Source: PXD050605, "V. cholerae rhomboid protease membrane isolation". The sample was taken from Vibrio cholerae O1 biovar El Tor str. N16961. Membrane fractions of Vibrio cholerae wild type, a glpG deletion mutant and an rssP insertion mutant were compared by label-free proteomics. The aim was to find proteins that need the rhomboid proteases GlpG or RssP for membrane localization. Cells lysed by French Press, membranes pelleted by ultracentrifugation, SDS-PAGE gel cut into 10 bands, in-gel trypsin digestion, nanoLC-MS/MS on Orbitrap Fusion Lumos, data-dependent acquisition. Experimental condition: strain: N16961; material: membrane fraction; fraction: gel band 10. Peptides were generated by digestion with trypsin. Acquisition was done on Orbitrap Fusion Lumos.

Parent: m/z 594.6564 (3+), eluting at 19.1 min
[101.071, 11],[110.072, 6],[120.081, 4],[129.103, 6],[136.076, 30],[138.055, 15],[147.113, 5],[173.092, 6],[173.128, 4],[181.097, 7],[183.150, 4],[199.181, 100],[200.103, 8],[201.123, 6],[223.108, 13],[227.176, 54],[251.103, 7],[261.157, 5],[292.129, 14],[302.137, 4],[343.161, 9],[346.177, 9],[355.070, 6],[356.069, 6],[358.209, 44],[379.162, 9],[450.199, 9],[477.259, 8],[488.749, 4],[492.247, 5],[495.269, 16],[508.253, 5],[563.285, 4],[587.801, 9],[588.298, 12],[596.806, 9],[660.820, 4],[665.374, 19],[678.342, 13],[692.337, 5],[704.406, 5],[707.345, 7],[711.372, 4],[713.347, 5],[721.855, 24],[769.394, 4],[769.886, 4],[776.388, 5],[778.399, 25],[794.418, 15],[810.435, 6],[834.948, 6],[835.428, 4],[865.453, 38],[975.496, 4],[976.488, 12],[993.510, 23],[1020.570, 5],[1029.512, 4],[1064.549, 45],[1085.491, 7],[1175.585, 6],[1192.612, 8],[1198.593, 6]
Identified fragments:
y(1) +K: 147.11
y(2) +N: 261.16
y(3) +P: 358.21
y(4) +H: 495.27
y(6) +GI: 665.37
y(7) +E: 794.42
y(8) +A: 865.45
y(9) +Q: 993.51
y(10) +A: 1064.55
y(11) +Q: 1192.61
y(11) 2+: 596.81
y(12) 2+ +Y: 678.34
y(13) 2+ +S: 721.86
y(14) 2+ +L: 778.40
b(2) +LL: 227.18
y(1)-H2O: 129.10
y(4)-H2O: 477.26
y(9)-H2O: 975.50
y(9)-NH3: 976.49
y(9)-NH3 2+: 488.75
y(11)-NH3: 1175.59
y(11)-H2O 2+: 587.80
y(11)-NH3 2+: 588.30
y(13)-NH3 2+: 713.35
y(14)-H2O 2+: 769.39
y(14)-NH3 2+: 769.89
a(2): 199.18
LS-CO internal: 173.13
QA internal: 200.10
LS internal: 201.12
SY-CO internal: 223.11
SY internal: 251.10
YQ internal: 292.13
SYQ internal: 379.16
SYQA internal: 450.20
LSYQ internal: 492.25
Imm-Q: 101.07
Imm-H: 110.07
Imm-Y: 136.08
Peptide: LLLSYQAQAEGIHPNK
How sure: confident, 99%
Modified residues: none | Molecular formula: C80H128N22O24 | Calculated monoisotopic mass: 1780.9472 Da | Precursor error: +0.1 ppm | Organism: Vibrio cholerae | Precursor neutral mass: 1780.947 Da | Stretches of unproven order: G11-I12